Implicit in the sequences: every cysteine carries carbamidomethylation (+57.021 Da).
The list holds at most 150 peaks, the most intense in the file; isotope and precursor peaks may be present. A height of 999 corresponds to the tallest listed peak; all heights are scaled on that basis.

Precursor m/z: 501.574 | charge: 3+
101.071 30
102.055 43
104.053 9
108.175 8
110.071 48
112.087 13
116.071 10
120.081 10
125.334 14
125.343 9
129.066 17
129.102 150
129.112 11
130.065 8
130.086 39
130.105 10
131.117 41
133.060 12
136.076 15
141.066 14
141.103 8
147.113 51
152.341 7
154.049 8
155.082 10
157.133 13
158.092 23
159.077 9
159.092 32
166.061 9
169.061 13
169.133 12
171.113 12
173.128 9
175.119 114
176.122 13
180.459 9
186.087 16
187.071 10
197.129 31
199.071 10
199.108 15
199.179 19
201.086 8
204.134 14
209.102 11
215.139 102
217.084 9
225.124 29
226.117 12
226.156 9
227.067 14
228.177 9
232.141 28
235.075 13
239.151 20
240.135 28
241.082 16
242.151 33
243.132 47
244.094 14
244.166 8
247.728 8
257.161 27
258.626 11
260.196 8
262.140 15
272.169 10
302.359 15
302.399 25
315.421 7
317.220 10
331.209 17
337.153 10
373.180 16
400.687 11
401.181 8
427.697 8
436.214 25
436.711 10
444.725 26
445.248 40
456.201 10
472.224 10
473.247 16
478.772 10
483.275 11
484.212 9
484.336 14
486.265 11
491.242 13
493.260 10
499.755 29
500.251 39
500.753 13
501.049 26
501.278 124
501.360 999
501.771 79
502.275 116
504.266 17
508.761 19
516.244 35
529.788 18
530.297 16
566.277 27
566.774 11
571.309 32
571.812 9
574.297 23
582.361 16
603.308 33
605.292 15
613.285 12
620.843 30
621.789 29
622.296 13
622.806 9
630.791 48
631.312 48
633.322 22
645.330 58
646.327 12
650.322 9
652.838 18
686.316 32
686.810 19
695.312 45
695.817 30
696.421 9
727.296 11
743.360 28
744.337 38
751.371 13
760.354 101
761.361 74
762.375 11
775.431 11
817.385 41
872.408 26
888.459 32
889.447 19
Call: IEEN(deam)QKDAENVGR (prob. 90%); IEENQ(deam)KDAENVGR (prob. 10%)
The peaks do not settle the modification site.
Modifications: deamidation on N4 | Chemical formula: C60H99N19O26 | Matched intensity: 28% | Bond coverage: 12 of 12
Annotated peaks for the leading candidate:
175.12 y1
215.14 a2
760.35 y7
761.36 y7 13C
645.33 y6
630.79 y11(2+)
243.13 b2
695.31 y12(2+)
102.06 E immonium
445.25 y4
686.32 y12-H2O(2+)
888.46 y8
695.82 y12(2+) 13C
101.07 Q immonium
225.12 b2-H2O
621.79 y11-H2O(2+)
499.76 y9-H2O(2+)
743.36 b6
232.14 y2
566.28 y10(2+)
444.73 y8(2+)
436.21 y8-NH3(2+)
158.09 y1-NH3
574.30 y5
508.76 y9(2+)
686.81 y12-H2O(2+) 13C
331.21 y3
176.12 y1 13C
112.09 R-NH3 immonium
622.30 y11-H2O(2+) 13C
646.33 y6 13C
129.11 R immonium
566.77 y10(2+) 13C
762.38 y7 13C2
456.20 b8-H2O(2+)
436.71 y8-NH3(2+) 13C
622.81 y11-H2O(2+) 13C2

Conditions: The study's record names Mus musculus and Rattus norvegicus. Experimental condition: material: brain membrane fraction; treatment: none (input membranes); method: Q Exactive HF-X, HCD top25. Peptides were produced with trypsin as the protease. The peptide ions were fragmented by HCD.